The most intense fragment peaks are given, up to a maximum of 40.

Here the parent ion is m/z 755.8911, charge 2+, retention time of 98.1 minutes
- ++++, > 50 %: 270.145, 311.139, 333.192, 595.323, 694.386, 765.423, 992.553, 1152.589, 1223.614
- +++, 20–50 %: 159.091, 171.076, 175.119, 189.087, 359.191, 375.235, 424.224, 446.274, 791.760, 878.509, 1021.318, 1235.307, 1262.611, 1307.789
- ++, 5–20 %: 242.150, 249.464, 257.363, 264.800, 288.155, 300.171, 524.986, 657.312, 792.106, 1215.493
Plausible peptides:
- STVAC[Carbamidomethyl]NLAVGYSLR, secure
Monoisotopic mass: 1509.7610 Da
Mass error: +4.4 ppm
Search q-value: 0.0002
Protein match: CobQ/CobB/MinD/ParA nucleotide binding domain-containing protein (aq_aa35, O66424)
Position in protein: 16-29
Measured neutral mass: 1509.768 Da
Stretches of unproven order: S1-T2, G10-Y11, S12-L13
Annotated peaks:
* 595.32 = y5
* 765.42 = y7
* 1223.61 = y11
* 992.55 = y9
* 694.39 = y6
* 1152.59 = y10
* 270.15 = b3-H2O
* 175.12 = y1
* 878.51 = y8
* 375.24 = y3
* 171.08 = b2-H2O
* 189.09 = b2
* 359.19 = b4
* 288.16 = b3

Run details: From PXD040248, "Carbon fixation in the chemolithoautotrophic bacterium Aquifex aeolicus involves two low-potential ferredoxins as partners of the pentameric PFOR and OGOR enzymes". The sample under study is from Aquifex aeolicus. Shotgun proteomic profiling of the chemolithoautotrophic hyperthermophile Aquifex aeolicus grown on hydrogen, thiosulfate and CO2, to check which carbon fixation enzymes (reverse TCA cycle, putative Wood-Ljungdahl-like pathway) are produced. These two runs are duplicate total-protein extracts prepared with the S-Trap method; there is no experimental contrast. Recorded for this sample: strain: VF5; material: cells; medium: SME mineral medium with H2/CO2 and thiosulfate; time: late exponential phase; extract: soluble fraction. Proteins were subjected to digestion with trypsin. The spectra come from Q Exactive, and fragmentation was by HCD.